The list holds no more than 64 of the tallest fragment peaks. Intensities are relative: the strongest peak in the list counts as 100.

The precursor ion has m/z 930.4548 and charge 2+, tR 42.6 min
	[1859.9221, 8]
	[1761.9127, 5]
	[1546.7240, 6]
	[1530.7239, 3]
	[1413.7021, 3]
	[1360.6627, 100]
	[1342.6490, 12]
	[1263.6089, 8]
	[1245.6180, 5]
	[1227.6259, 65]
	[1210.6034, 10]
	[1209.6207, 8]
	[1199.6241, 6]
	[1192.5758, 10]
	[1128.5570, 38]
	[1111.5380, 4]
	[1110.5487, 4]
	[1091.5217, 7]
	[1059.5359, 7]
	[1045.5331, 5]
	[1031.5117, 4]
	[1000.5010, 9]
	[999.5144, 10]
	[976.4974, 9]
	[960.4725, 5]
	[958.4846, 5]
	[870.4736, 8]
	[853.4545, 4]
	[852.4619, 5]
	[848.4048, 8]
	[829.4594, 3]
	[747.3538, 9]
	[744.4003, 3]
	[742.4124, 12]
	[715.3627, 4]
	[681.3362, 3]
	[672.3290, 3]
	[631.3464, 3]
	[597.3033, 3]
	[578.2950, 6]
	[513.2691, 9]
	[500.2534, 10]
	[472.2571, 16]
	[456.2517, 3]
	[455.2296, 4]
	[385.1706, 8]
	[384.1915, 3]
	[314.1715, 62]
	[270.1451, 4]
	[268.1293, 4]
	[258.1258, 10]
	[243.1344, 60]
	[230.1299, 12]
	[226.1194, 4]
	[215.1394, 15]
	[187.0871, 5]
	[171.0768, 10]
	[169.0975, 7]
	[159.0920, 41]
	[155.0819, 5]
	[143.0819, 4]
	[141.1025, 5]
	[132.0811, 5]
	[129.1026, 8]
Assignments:
y6: 747.3538
y7: 848.4048
y8: 976.4974
y9: 1091.5217
y10: 1192.5758
y11: 1263.6089
y12: 1360.6627
b2: 243.1344
b3: 314.1715
b4: 500.2534
b5: 597.3033
y8-H2O: 958.4846
y12-H2O: 1342.6490
a2: 215.1394
a4: 472.2571
internal-PA-CO: 141.1025
internal-PA: 169.0975
internal-AW-CO: 230.1299
internal-AW: 258.1258
internal-PAT: 270.1451
internal-PATD: 385.1706
internal-PATDK: 513.2691
imm. W: 159.0920
Top candidate: LEAWPATDKTKQEEVD
Conf.: 0.99
PTMs: none
Bonds covered: 9 of 15
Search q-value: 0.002

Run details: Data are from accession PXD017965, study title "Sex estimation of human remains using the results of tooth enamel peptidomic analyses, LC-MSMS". In terms of species, the sample is from Homo sapiens. Conditions of this sample: material: tooth enamel (archaeological remains). The experiment did not involve protease digestion of the sample. Analysis was carried out on Q Exactive.